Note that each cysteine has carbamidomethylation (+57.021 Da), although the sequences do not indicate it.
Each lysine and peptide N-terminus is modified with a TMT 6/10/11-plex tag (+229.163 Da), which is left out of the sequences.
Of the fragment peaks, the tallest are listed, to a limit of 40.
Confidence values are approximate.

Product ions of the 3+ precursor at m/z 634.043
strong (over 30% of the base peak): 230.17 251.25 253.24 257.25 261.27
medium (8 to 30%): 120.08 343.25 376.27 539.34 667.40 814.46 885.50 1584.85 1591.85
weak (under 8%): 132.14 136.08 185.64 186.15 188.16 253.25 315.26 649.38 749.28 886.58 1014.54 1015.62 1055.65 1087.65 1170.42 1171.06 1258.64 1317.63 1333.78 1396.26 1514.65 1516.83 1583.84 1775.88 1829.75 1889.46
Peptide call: KGIEEAFGAYK (confidence 99%)
Mods: only the fixed ones | Molecular formula: C80[13C]12H145N16[15N]3O23 | Calculated mass: 1899.1074 Da | Backbone bonds with an ion: 6 of 10 | From protein: IF rod domain-containing protein (MGAL_10B045472, A0A8B6FYZ0) | Location: 262-272 | Protein's organism: Mytilus galloprovincialis | Precursor neutral mass: 1899.107 Da
Fragment matches: 230.17 (cleaved tag); 667.40 (y4); 376.27 (y1); 539.34 (y2); 814.46 (y5); 885.50 (y6); 120.08 (Imm-F); 1015.62 (b5); 886.58 (b4); 136.08 (Imm-Y); 1014.54 (y7); 649.38 (y4-H2O)

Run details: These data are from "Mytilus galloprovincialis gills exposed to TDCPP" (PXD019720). The origin of the sample is Mytilus galloprovincialis. Sample conditions: run type: fraction series; material: gills; mixed conditions: control, solvent control (acetone) and TDCPP 10 µg/L at 7 and 28 days; extract: high pH reversed-phase peptide fraction; fraction: fraction 6. Protein cleavage by trypsin. MS used: LTQ Orbitrap Elite.